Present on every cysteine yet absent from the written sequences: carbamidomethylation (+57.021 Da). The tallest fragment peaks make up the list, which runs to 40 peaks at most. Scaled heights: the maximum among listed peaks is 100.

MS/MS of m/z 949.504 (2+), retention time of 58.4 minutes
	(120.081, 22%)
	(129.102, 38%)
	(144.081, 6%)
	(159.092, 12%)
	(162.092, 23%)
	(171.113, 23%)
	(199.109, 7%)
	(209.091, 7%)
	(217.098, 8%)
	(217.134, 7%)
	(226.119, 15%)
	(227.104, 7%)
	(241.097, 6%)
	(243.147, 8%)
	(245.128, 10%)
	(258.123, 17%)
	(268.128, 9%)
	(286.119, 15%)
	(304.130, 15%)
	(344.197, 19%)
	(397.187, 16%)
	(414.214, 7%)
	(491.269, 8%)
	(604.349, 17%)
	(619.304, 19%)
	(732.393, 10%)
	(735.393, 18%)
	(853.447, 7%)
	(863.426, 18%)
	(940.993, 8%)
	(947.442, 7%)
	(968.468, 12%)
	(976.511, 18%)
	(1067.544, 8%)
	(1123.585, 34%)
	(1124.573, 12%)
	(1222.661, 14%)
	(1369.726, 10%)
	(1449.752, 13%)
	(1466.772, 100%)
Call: [+42.0106]-FNKPFVFLMIEQNTK
Confidence: very likely
Lower-ranked matches: nothing close
Elemental formula: C90H136N20O23S | Theoretical neutral mass: 1896.9808 Da | Share of listed intensity explained: 72% | Backbone bonds with an ion: 9 of 14 | From protein: Alpha-1-antitrypsin (SERPINA1, P01009) | Precursor neutral mass: 1896.993 Da | Stretches of unproven order: F1-N2, E11-K15
Assigned peaks: y5 = 619.30, y6 = 732.39, y7 = 863.43, y8 = 976.51, y9 = 1123.59, y10 = 1222.66, y11 = 1369.73, y12 = 1466.77, b2 = 304.13, y1-H2O = 129.10, y3-H2O = 344.20, y12-NH3 = 1449.75, b2-H2O = 286.12, b3-H2O = 414.21, a1 = 162.09, parent-NH3++ = 940.99, int. PF-CO = 217.13, int. NK = 243.15, int. PF = 245.13, int. PFVF = 491.27, int. PFVFL = 604.35, int. PFVFLM = 735.39, immonium F = 120.08

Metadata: The sample was sourced from Homo sapiens. Protease: trypsin. Fragmentation by HCD.